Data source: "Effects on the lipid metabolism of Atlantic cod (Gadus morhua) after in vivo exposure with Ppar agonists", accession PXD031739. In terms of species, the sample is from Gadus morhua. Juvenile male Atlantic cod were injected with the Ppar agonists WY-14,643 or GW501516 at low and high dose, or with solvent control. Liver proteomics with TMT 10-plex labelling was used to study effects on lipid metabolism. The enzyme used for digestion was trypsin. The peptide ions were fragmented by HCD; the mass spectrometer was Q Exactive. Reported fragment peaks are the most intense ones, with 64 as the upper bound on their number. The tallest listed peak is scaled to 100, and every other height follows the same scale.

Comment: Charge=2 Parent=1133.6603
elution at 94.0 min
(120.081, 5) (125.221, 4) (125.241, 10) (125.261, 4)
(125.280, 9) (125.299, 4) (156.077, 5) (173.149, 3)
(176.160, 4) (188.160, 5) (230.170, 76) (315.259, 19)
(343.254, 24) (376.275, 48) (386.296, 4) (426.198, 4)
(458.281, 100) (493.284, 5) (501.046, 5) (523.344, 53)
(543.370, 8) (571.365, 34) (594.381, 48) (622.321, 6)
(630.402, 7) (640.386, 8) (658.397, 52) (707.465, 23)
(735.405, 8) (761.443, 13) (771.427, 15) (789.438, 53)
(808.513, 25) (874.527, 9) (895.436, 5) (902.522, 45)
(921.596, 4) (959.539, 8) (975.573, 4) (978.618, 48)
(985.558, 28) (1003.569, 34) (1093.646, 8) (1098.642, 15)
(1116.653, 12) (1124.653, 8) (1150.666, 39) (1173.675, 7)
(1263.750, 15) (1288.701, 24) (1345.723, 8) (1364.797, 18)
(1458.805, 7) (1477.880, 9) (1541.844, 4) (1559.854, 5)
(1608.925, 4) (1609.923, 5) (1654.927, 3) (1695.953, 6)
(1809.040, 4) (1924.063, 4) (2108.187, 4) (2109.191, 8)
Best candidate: (+229.16)-IDLSMLTIGDGLTLAFK(+229.16), 99%
Mods: a TMT 6/10/11-plex tag on the N-terminus and a TMT 6/10/11-plex tag on K17
Formula: C98[13C]8H178N20[15N]2O29S
Bond coverage: 16 of 16
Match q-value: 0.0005
Protein: Catechol-O-methyltransferase domain containing 1 (COMTD1, A0A8C4ZGN4)
Precursor neutral mass: 2265.306 Da
Interpreted peaks:
458.28	b2
230.17	whole tag
523.34	y2
789.44	b5
658.40	b4
376.28	y1
594.38	y3
978.62	y7
902.52	b6
1150.67	y9
1003.57	b7
571.37	b3
985.56	b7-H2O
808.51	y5
1288.70	b10
343.25	b1
707.47	y4
315.26	a1
1364.80	y11
1263.75	y10
771.43	b5-H2O
1098.64	b8-H2O
761.44	a5
1116.65	b8
874.53	a6
1477.88	y12
640.39	b4-H2O
1093.65	y8
1345.72	b11
543.37	a3
1124.65	parent-H2O++
630.40	a4
1173.68	b9
1458.81	b12
1695.95	y14
120.08	imm F
1559.85	b13
1609.92	y13 isotope
1541.84	b13-H2O
921.60	y6
975.57	a7
1809.04	y15
1924.06	y16
1608.93	y13
1654.93	b14-H2O